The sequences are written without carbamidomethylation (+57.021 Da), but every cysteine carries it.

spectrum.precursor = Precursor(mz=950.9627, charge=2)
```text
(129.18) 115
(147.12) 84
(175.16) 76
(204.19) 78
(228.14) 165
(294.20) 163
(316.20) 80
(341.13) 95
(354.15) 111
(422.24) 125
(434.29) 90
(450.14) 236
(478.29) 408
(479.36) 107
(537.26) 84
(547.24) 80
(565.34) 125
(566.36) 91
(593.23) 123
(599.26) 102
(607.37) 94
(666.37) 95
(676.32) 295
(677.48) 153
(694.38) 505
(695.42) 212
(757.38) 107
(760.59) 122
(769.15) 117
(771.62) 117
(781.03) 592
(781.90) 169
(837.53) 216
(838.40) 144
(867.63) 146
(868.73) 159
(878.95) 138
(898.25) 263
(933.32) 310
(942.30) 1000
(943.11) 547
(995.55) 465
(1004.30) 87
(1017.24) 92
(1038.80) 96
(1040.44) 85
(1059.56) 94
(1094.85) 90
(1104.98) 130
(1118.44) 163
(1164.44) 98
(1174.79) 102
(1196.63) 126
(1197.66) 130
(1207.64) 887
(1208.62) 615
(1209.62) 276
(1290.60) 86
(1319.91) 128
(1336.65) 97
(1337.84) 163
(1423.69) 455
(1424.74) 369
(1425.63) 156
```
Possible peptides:
  LNLHSEPDGPFTGNGAFK (confidence 0.99)
Modified residues: none | Chemical formula: C85H125N23O27 | Precursor error: -0.4 ppm | Matched intensity: 56%
Peaks accounted for: 129.18 y1-H2O | 147.12 y1 | 228.14 b2 | 294.20 y2 | 341.13 b3 | 422.24 y4 | 478.29 b4 | 479.36 b4 13C | 537.26 a5 | 565.34 b5 | 593.23 y6 | 666.37 a6 | 676.32 b6-H2O or y7-H2O | 694.38 y7 or b6 | 781.03 y15++ | 837.53 y16++ | 942.30 precursor-H2O++ | 995.55 y10 | 1207.64 y12 | 1208.62 y12 13C | 1290.60 b12-H2O | 1336.65 y13 | 1423.69 y14 | 1424.74 y14 13C

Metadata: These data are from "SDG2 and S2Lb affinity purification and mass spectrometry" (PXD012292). The biological material was derived from Arabidopsis thaliana. Sample details: material: seedlings; time: 10 days old. The enzyme used for digestion was trypsin. Measured on Orbitrap Fusion. The fragment scans are low resolution (about ±0.5 m/z).